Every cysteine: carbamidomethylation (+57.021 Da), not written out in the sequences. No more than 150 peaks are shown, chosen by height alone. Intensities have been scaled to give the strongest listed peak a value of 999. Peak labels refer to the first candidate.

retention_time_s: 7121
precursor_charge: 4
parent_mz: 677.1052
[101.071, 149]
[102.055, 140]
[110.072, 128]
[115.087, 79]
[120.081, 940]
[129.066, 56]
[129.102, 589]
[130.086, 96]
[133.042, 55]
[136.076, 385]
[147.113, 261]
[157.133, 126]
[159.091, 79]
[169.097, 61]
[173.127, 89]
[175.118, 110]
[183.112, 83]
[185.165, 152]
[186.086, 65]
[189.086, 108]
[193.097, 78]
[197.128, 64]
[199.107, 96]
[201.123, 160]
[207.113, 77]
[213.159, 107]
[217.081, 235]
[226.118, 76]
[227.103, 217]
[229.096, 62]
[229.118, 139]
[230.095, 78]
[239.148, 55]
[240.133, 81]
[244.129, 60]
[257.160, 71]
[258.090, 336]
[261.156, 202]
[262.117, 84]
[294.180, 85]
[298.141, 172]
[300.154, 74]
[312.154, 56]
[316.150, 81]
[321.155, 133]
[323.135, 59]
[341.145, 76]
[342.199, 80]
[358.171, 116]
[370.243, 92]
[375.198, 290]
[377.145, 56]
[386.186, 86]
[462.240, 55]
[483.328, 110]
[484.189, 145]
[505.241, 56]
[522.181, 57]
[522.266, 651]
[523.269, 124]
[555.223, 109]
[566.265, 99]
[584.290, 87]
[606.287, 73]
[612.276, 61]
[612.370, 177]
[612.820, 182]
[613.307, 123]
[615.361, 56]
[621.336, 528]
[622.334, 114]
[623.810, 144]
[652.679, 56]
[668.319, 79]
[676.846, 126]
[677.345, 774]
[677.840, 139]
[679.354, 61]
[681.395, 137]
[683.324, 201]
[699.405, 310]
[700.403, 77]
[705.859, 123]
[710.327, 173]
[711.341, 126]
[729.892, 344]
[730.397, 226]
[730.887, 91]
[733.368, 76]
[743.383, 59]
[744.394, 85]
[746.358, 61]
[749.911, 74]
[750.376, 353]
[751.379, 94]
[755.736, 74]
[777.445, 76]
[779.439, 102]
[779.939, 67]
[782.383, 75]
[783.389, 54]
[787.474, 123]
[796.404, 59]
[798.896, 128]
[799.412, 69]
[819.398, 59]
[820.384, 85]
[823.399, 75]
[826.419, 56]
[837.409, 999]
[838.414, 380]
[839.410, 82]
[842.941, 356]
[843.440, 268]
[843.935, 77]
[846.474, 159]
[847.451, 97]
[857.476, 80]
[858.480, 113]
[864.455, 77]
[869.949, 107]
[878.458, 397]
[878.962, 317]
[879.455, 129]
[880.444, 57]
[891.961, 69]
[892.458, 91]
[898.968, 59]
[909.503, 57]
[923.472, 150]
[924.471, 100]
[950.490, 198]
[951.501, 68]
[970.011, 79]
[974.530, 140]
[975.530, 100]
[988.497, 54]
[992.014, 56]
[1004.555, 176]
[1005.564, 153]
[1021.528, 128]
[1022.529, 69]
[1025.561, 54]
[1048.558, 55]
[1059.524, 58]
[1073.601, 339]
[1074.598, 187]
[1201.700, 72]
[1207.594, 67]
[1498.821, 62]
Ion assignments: 147.113 [y1 +K], 261.156 [y2 +N], 375.198 [y3 +N], 522.266 [y4 +F], 621.336 [y5 +V], 750.376 [y6 +E], 837.409 [y7 +S], 950.490 [y8 +I], 1021.528 [y9 +A], 257.160 [b2 +KQ], 370.243 [b3 +L], 483.328 [b4 +L], 612.370 [b5 +E], 699.405 [b6 +S], 846.474 [b7 +F], 974.530 [b8 +Q], 1073.601 [b9 +V], 1201.700 [b10 +K], 729.892 [b12²⁺ +PC], 842.941 [b14²⁺ +PE], 878.458 [b15²⁺ +A], 652.679 [b17³⁺ +IS], 129.102 [y1-H2O], 130.086 [y1-NH3], 244.129 [y2-NH3], 358.171 [y3-NH3], 505.241 [y4-NH3], 819.398 [y7-H2O], 820.384 [y7-NH3], 239.148 [b2-H2O], 240.133 [b2-NH3], 120.081 [b2-H2O²⁺], 681.395 [b6-H2O], 869.949 [b15-NH3²⁺], 970.011 [b17-NH3²⁺], 173.127 [internal IS-CO], 183.112 [internal IS-H2O], 189.086 [internal ES-CO], 199.107 [internal PE-CO], 201.123 [internal IS], 217.081 [internal ES], 227.103 [internal PE], 229.118 [internal EV], 230.095 [internal PC-CO], 258.090 [internal PC], 262.117 [internal FN], 298.141 [internal PEA], 316.150 [internal SEV], 386.186 [internal KPC], 484.189 [internal PCPE], 555.223 [internal PCPEA], 101.071 [immonium Q], 102.055 [immonium E], 133.042 [immonium C(cam)], 523.269 [y4 13C], 622.334 [y5 13C], 700.403 [b6 13C], 730.397 [b12²⁺ 13C], 751.379 [y6 13C], 838.414 [y7 13C], 839.410 [y7 13C2], 843.440 [b14²⁺ 13C], 843.935 [b14²⁺ 13C2], 878.962 [b15²⁺ 13C], 879.455 [b15²⁺ 13C2], 951.501 [y8 13C], 975.530 [b8 13C], 1022.529 [y9 13C], 1074.598 [b9 13C]
Possible peptides:
  KQLLESFQVKPCPEAISEVFNNK | firm, 99%
PTMs: only the fixed ones
Formula: C121H193N31O37S
Error: +0.8 ppm
Intensity explained: 62%
Bond coverage: 19 of 22
Observed mass: 2704.392 Da

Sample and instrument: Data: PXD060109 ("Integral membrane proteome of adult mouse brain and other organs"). The sample was sourced from Mus musculus. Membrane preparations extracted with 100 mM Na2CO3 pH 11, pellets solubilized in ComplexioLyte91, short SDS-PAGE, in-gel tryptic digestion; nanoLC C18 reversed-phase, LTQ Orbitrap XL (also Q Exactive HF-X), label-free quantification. Sample conditions: genotype: wild type; material: bladder; extract: integral membrane fraction (carbonate-extracted); time: adult. The protein sample was treated with trypsin for digestion.